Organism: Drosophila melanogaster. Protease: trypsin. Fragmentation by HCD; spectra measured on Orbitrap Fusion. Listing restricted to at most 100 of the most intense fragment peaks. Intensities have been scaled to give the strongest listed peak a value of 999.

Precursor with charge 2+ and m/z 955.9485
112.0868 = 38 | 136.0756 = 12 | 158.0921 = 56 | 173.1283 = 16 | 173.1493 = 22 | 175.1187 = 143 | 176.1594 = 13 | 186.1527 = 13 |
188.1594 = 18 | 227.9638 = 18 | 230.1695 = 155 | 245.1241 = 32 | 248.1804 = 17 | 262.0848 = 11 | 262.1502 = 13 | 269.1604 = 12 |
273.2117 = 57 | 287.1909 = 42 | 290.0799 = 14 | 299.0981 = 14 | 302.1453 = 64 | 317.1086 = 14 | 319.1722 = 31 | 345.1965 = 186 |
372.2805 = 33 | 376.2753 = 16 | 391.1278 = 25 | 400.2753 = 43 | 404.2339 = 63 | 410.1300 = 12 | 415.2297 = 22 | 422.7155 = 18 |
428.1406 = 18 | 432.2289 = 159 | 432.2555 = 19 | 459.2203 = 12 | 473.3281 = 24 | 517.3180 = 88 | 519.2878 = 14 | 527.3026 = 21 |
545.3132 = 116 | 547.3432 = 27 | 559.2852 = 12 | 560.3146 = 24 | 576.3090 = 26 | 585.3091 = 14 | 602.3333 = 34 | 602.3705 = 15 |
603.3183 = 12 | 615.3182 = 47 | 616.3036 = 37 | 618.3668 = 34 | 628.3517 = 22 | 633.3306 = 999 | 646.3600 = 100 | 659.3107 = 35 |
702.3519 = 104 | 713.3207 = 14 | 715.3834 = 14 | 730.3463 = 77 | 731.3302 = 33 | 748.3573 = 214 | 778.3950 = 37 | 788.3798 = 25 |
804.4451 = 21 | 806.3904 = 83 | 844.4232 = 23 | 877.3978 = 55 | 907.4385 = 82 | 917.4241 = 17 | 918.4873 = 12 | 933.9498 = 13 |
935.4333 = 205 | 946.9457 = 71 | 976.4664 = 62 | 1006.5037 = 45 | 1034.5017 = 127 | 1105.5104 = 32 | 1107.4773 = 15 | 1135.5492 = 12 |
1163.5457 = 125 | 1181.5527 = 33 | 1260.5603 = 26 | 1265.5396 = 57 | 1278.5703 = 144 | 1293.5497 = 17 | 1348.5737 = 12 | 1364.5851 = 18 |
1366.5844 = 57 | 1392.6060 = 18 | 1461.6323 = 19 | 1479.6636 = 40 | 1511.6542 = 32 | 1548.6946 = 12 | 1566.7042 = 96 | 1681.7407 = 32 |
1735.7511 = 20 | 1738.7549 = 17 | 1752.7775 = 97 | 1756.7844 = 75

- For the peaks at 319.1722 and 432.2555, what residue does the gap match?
  The gap is 113.0833, which matches leucine or isoleucine (L/I), residue mass 113.0841.

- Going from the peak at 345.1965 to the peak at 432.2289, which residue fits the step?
  The interval measures 87.0324 and matches serine (S), residue mass 87.0320.

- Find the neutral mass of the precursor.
  1909.882 Da, where the mass equals 2 times (m/z − 1.00728).

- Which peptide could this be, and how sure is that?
  #1 [TMT6plex]-DSLTC[Carbamidomethyl]EVEN[Deamidated]GGSLGSR, 0.99

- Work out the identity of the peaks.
  112.09 [imm R-NH3], 158.09 [y1-NH3], 175.12 [y1], 230.17 [tag ion], 245.12 [y2-NH3], 262.08 [int. TC[Carbamidomethyl]], 262.15 [y2], 290.08 [int. C[Carbamidomethyl]E], 302.15 [y3-NH3], 317.11 [int. N[Deamidated]GGS], 319.17 [y3], 345.20 [b1], 391.13 [int. TC[Carbamidomethyl]E], 404.23 [a2], 415.23 [y4-NH3], 432.23 [b2], 432.26 [y4], 517.32 [a3], 519.29 [y5], 527.30 [b3-H2O], 545.31 [b3], 559.29 [y6-NH3], 576.31 [y6], 615.32 [y7-H2O], 616.30 [y7-NH3], 618.37 [a4], 628.35 [b4-H2O], 633.33 [y7], 646.36 [b4], 730.35 [y8-H2O], 731.33 [y8-NH3], 748.36 [y8], 778.40 [a5], 788.38 [b5-H2O], 806.39 [b5], 877.40 [y9], 907.44 [a6], 917.42 [b6-H2O], 935.43 [b6], 946.95 [precursor-H2O(2+)], 976.47 [y10], 1006.50 [a7], 1034.50 [b7], 1105.51 [y11], 1135.55 [a8], 1163.55 [b8], 1260.56 [b9-H2O], 1265.54 [y12], 1278.57 [b9], 1348.57 [y13-H2O], 1366.58 [y13], 1392.61 [b11], 1461.63 [b12-H2O], 1548.69 [y15-H2O], 1566.70 [y15]